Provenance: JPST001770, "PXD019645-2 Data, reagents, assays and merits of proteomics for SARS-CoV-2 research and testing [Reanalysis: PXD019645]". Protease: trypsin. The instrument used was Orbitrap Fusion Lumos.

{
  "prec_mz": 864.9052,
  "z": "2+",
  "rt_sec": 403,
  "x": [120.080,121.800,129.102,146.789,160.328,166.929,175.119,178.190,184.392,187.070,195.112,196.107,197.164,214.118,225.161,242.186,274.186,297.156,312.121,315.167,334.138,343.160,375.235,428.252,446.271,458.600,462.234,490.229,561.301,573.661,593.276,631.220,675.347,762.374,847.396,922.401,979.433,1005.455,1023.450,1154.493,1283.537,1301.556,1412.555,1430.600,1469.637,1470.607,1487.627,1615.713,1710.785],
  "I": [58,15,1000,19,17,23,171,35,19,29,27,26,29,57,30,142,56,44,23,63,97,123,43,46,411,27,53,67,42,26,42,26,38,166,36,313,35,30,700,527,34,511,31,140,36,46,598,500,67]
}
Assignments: [(175.12, "y1"), (274.19, "y2"), (375.24, "y3"), (446.27, "y4"), (561.30, "y5"), (675.35, "y6"), (762.37, "y7"), (922.40, "y8"), (1023.45, "y9"), (1154.49, "y10"), (1301.56, "y11"), (1430.60, "y12"), (1487.63, "y13"), (1615.71, "y14"), (242.19, "b2"), (428.25, "b4"), (1283.54, "b11"), (1470.61, "y13-NH3"), (225.16, "b2-NH3"), (187.07, "GE internal"), (297.16, "KGE-H2O internal"), (315.17, "KGE internal"), (334.14, "GEF internal"), (462.23, "KGEF internal"), (120.08, "F immonium")]
Sequence: IKGEFMTC(cam)SNDATVR
Assignment confidence: almost certain
Modified residues: carbamidomethylation on C8
Monoisotopic mass: 1727.7971 Da
Precursor mass error: -0.7 ppm
Bonds covered: 14 of 14
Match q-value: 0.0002
Neutral mass: 1727.796 Da